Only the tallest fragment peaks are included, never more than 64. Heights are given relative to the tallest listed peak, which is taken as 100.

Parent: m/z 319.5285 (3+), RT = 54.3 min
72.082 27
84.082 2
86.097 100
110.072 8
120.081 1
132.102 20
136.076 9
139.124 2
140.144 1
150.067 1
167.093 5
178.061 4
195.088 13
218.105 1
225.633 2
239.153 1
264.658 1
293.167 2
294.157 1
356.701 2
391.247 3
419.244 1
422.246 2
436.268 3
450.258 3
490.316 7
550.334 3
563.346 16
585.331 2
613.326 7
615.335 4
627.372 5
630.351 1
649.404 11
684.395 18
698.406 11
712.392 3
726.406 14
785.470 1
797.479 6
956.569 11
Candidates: {"LGHVRYVL": "99%"}
Chemical formula: C45H73N13O10
Intensity explained: 76%
Backbone bonds with an ion: 6 of 7
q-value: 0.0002
Protein: 1-acyl-sn-glycerol-3-phosphate acyltransferase epsilon (AGPAT5, Q9NUQ2)
Species: Homo sapiens
Residues whose order the peaks leave open: G2-H3
Peak annotations:
72.082,immonium V
86.097,immonium L/I
110.072,immonium H
132.102,y1
136.076,immonium Y
167.093,internal GH-CO
195.088,internal GH
294.157,internal GHV
419.244,internal VRY
422.246,y7++
450.258,internal GHVR
550.334,y4
563.346,b5
649.404,y5
698.406,a6
726.406,b6
956.569,precursor

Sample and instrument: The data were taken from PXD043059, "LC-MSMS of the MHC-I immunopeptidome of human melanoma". Biological source: Homo sapiens. Sample conditions: extract: MHC class I immunoprecipitated peptides. Enzyme: none (no digestion step). Recorded on orbitrap.